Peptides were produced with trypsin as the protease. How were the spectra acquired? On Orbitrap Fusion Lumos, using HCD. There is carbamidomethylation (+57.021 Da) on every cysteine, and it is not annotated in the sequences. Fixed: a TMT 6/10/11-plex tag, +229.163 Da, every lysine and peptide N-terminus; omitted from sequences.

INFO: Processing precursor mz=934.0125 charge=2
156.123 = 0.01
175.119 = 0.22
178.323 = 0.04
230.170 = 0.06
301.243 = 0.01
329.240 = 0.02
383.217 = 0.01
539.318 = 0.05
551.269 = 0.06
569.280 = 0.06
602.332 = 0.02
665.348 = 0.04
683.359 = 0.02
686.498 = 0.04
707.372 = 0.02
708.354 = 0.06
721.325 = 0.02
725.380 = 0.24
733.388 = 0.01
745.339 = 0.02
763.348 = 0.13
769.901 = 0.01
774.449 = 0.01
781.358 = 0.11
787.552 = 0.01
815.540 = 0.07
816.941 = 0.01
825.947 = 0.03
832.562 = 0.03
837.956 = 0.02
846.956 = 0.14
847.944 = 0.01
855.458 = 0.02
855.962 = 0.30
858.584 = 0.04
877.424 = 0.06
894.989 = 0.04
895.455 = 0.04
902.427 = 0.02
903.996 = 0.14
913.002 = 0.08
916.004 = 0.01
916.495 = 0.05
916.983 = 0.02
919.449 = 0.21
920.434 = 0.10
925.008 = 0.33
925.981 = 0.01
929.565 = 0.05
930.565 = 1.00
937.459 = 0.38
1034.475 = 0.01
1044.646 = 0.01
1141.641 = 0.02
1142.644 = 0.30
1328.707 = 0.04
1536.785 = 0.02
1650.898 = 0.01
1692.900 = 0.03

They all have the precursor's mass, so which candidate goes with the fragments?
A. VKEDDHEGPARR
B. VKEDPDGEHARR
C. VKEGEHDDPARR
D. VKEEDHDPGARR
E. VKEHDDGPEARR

Choice B, VKEDPDGEHARR. b and y ions that find a matching peak: 11 for A, 14 for B, 9 for C, 9 for D and 9 for E.

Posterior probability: 0.99
Peak annotations: 175.119 y1 +R, 539.318 y4 +HAR, 725.380 y6 +GE, 937.459 y8 +PD, 769.901 y11 2+ +KED, 329.240 b1 +V, 686.498 b2 +K, 815.540 b3 +E, 930.565 b4 +D, 1142.644 b6 +PD, 1328.707 b8 +GE, 733.388 b9 2+ +H, 1692.900 b11 +AR, 846.956 b11 2+, 707.372 y6-H2O, 708.354 y6-NH3, 919.449 y8-H2O, 920.434 y8-NH3, 1034.475 y9-H2O, 837.956 b11-H2O 2+, 301.243 a1, 787.552 a3, 925.008 precursor-H2O 2+, 602.332 internal-KED, 230.170 whole tag